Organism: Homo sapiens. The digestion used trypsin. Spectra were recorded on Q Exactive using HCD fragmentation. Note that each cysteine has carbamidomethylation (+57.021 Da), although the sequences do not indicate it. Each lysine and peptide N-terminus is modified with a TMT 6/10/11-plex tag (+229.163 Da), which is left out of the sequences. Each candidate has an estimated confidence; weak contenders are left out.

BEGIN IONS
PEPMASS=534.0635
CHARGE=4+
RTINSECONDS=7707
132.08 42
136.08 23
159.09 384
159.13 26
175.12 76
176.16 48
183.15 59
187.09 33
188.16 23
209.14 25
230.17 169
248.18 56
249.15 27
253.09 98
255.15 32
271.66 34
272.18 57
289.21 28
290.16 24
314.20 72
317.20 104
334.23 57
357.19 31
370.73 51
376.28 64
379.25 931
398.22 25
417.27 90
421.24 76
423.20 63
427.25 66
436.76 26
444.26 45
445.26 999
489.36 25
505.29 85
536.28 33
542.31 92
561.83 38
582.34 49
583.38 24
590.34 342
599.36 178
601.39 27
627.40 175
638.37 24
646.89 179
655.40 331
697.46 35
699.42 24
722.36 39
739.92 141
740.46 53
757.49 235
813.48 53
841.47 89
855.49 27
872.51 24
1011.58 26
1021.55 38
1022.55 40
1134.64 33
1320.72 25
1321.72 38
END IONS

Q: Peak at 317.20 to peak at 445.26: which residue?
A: The spacing comes out at 128.06. That corresponds to glutamine (Q), residue mass 128.06.

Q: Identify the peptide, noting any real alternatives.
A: SQPIWIGLHDPQKR
Confidence in the match: confident
Lower-ranked matches: none

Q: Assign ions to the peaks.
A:
imm. W 159.09
y1 175.12
whole tag 230.17
int(HD) 253.09
a1 289.21
b1 317.20
int(WIG) 357.19
y4-NH3²⁺ 370.73
y4²⁺ 379.25
a2 417.27
int(GLHD) 423.20
b2-H2O 427.25
y5²⁺ 436.76
b2 445.26
y6²⁺ 505.29
b3 542.31
y7²⁺ 561.83
int(PQK) 583.38
y8²⁺ 590.34
a4 627.40
b4-NH3 638.37
y9²⁺ 646.89
b4 655.40
y10²⁺ 739.92
y4-NH3 740.46
y4 757.49
a5 813.48
b5 841.47
y5-NH3 855.49
y5 872.51
b7 1011.58

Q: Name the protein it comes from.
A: Regenerating islet-derived protein 4 (REG4, Q9BYZ8), residues 89 to 102.